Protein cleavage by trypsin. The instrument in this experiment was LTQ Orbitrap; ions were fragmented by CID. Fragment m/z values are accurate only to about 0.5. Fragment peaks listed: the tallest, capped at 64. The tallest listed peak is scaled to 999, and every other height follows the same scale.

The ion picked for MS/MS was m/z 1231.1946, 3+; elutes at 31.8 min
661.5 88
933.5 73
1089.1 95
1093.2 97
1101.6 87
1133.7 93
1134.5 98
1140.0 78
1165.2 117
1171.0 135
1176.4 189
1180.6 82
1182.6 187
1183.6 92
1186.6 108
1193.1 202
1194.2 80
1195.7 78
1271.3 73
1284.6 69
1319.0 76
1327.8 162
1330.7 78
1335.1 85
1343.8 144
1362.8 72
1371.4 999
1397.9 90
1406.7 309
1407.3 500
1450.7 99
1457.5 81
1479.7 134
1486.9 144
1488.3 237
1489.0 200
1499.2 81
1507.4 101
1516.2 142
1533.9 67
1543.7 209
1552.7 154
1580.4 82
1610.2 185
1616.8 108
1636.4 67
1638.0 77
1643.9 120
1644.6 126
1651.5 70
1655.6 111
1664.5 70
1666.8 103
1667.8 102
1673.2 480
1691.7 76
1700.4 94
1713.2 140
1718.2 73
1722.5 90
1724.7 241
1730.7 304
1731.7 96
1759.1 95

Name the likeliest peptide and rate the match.
  DQDNDQYASNCAVLYQGAWWYNSCHVSNLNGR (very high)

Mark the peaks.
1134.5 -> y19++ or b10-NH3+, 1165.2 -> b20++, 1182.6 -> y11-H2O+, 1183.6 -> y11-H2O+ M+1, 1193.1 -> y31+++, 1271.3 -> y22++, 1319.0 -> y23-H2O++, 1362.8 -> y24-H2O++, 1371.4 -> y24++, 1407.3 -> y25++, 1489.0 -> y26++, 1552.7 -> y27++, 1610.2 -> y28++, 1724.7 -> y30++, 1730.7 -> b30++, 1759.1 -> b31++

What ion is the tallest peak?
m/z 1371.4 is labelled y24++, which refers to the last 24 residues (SNCAVLYQGAWWYNSCHVSNLNGR), charge 2+.

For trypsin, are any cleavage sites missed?
Count: 0.